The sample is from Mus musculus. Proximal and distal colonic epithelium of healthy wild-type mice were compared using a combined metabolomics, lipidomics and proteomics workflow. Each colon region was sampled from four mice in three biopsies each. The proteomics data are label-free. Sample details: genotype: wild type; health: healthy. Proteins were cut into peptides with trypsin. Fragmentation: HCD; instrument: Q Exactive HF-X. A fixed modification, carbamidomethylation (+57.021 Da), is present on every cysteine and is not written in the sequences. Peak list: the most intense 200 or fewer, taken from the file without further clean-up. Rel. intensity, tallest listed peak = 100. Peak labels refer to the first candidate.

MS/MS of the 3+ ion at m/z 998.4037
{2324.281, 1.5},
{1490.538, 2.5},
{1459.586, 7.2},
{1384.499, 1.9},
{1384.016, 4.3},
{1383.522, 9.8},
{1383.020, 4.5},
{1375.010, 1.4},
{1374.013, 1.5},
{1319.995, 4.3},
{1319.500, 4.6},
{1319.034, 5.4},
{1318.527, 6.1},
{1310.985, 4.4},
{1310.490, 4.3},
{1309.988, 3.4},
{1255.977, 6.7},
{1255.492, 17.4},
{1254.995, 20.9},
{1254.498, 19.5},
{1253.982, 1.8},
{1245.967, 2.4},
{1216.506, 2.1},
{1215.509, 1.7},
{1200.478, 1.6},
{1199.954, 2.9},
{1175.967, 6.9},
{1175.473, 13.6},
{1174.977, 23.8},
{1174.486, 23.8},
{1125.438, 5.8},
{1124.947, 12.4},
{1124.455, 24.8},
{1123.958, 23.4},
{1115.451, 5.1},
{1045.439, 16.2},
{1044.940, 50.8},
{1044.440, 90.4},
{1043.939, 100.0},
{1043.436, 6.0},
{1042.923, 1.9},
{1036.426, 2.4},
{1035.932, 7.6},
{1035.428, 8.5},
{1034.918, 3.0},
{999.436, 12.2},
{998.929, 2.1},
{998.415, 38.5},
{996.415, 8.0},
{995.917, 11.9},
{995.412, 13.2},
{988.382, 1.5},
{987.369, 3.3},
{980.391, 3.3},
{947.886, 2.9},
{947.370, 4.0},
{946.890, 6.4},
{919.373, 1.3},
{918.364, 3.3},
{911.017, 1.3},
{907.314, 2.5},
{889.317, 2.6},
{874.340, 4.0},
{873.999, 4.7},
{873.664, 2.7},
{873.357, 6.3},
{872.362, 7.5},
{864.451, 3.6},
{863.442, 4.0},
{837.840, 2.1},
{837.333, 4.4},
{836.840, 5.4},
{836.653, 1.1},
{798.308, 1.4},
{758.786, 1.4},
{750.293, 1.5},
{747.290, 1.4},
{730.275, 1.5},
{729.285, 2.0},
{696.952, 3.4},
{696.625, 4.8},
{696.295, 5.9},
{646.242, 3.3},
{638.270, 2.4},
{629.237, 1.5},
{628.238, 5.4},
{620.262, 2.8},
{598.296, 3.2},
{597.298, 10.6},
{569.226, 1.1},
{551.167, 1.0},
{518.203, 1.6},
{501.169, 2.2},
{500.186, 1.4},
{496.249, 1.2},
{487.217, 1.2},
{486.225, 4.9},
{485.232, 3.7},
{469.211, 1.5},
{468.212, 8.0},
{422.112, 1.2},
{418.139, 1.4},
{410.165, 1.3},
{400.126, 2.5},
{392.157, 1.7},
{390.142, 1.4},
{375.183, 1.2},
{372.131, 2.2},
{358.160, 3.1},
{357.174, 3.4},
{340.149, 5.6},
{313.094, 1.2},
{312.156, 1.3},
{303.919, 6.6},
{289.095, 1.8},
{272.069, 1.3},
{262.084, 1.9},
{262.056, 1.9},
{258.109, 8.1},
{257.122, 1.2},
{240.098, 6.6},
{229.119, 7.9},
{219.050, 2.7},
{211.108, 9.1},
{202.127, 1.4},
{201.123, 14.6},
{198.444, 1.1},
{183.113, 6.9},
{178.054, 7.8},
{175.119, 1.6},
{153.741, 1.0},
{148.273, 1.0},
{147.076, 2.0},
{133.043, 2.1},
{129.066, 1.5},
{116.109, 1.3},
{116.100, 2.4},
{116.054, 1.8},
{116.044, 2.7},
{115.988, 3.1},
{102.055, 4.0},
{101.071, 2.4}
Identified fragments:
175.119: y1 +R
496.249: y4 +GYT
597.298: y5 +T
872.362: y7 +CD
987.369: y8 +D
1115.451: y9 +Q
1459.586: y12 +PSC
730.275: y12 2+
758.786: y13 2+ +G
836.840: y14 2+ +R
918.364: y15 2+ +Y
946.890: y16 2+ +G
995.412: y17 2+ +P
1043.939: y18 2+ +P
1123.958: y19 2+ +C
1174.486: y20 2+ +T
1254.498: y21 2+ +C
1318.527: y22 2+ +Q
1383.020: y23 2+ +E
229.119: b2 +EV
358.160: b3 +E
486.225: b4 +Q
646.242: b5 +C
747.290: b6 +T
907.314: b7 +C
750.293: y13-NH3 2+
1034.918: y18-H2O 2+
1035.428: y18-NH3 2+
1245.967: y21-NH3 2+
1309.988: y22-NH3 2+
1374.013: y23-H2O 2+
211.108: b2-H2O
340.149: b3-H2O
468.212: b4-H2O
628.238: b5-H2O
729.285: b6-H2O
889.317: b7-H2O
102.055: a1
201.123: a2
240.098: internal-EQ-H2O
258.109: internal-EQ
262.084: internal-CT
289.095: internal-QC
357.174: internal-VEQ
372.131: internal-QCT-H2O
390.142: internal-QCT
400.126: internal-EQC-H2O
418.139: internal-EQC
422.112: internal-CTC
101.071: Q immonium
133.043: C(cam) immonium
202.127: a2 isotope
469.211: b4-H2O isotope
598.296: y5 isotope
629.237: b5-H2O isotope
995.917: y17 2+ isotope
996.415: y17 2+ 2nd isotope
1035.932: y18-NH3 2+ isotope
1036.426: y18-NH3 2+ 2nd isotope
1044.440: y18 2+ isotope
1044.940: y18 2+ 2nd isotope
1045.439: y18 2+ 3rd isotope
1124.455: y19 2+ isotope
1124.947: y19 2+ 2nd isotope
1174.977: y20 2+ isotope
1175.473: y20 2+ 2nd isotope
1175.967: y20 2+ 3rd isotope
1254.995: y21 2+ isotope
1255.492: y21 2+ 2nd isotope
1310.490: y22-NH3 2+ isotope
1310.985: y22-NH3 2+ 2nd isotope
1319.034: y22 2+ isotope
1383.522: y23 2+ isotope
1384.016: y23 2+ 2nd isotope
Suggested sequence: EVEQCTCPPGYRGPSCQDCDTGYTR
Reliability: 99%
PTMs: only the fixed ones; Calculated monoisotopic mass: 2992.1844 Da; Precursor mass error: +1.6 ppm; Species: Mus musculus